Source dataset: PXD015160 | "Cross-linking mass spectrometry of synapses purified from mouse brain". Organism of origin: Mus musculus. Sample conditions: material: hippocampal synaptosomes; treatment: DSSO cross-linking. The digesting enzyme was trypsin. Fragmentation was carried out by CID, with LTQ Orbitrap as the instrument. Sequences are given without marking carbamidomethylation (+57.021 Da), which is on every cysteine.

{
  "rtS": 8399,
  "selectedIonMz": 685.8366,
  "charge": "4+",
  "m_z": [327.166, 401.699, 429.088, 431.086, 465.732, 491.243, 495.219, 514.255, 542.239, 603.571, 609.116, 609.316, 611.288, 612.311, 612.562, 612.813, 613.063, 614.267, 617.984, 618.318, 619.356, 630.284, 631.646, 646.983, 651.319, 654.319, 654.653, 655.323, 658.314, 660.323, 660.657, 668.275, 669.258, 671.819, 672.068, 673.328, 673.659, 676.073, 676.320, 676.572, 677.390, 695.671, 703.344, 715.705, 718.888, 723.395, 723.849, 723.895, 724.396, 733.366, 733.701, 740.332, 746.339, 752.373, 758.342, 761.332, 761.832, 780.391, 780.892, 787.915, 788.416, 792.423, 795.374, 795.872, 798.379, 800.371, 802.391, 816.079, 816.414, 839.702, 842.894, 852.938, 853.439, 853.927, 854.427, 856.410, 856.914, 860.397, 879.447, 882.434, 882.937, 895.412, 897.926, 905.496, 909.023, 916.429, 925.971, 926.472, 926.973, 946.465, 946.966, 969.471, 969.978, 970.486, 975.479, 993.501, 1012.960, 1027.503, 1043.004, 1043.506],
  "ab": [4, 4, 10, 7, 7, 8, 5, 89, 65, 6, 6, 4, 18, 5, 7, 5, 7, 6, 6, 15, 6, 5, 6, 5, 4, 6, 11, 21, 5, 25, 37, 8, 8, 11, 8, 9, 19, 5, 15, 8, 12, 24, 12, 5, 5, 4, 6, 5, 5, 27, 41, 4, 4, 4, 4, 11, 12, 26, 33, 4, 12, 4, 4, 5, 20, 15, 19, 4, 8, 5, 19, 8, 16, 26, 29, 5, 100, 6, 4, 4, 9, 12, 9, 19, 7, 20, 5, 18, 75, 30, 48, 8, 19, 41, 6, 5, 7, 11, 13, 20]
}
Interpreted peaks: y4 (542.239), y5 +L (655.323), y6 +F (802.391), y6 2+ (401.699), y7 2+ +Q (465.732), y8 +P (1027.503), y8 2+ (514.255), b6 (788.416), b13 2+ (800.371), b14 2+ +L (856.914), b16 2+ +PQ (969.471), b17 2+ +F (1043.004), b17 3+ (695.671), b18 3+ +L (733.366), b19 3+ +G (752.373), b18 3+ isotope (733.701), b16 2+ isotope (969.978), b16 2+ 2nd isotope (970.486), b17 2+ isotope (1043.506)
Proposed peptides:
#1 YHQFIVECHGNTLLPQFLGM(+15.99)YR selected as M+1 - 70%